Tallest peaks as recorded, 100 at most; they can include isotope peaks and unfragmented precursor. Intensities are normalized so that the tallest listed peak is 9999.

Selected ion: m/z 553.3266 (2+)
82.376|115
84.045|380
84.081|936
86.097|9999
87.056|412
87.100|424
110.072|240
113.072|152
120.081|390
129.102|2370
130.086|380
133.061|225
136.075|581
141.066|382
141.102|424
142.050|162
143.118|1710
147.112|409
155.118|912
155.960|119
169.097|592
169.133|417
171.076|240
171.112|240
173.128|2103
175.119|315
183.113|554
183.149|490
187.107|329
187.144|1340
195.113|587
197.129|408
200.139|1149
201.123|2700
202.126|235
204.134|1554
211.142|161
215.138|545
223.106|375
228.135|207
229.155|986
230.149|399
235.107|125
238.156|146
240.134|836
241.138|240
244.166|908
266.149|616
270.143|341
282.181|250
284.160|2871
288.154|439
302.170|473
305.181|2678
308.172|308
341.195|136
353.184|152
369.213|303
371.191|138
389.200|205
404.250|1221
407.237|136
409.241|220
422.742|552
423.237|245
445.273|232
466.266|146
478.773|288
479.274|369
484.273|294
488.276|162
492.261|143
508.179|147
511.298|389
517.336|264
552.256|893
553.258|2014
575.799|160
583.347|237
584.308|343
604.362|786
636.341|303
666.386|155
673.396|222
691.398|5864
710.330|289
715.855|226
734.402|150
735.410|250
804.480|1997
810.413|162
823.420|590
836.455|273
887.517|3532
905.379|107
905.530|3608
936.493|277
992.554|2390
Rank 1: unidentified
Neutral mass: 1104.639 Da

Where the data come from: The sample comes from Flavobacterium johnsoniae. Recorded for this sample: strain: CJ1827 (streptomycin-resistant derivative of ATCC 17061); material: cell lysate; medium: Casitone Yeast Extract (CYE); extract: anti-GFP co-immunoprecipitation after DSSO cross-linking. Digestion: trypsin. Spectra from Q Exactive Plus. Where isotope peaks gave a fragment's charge, it was converted to its singly charged m/z.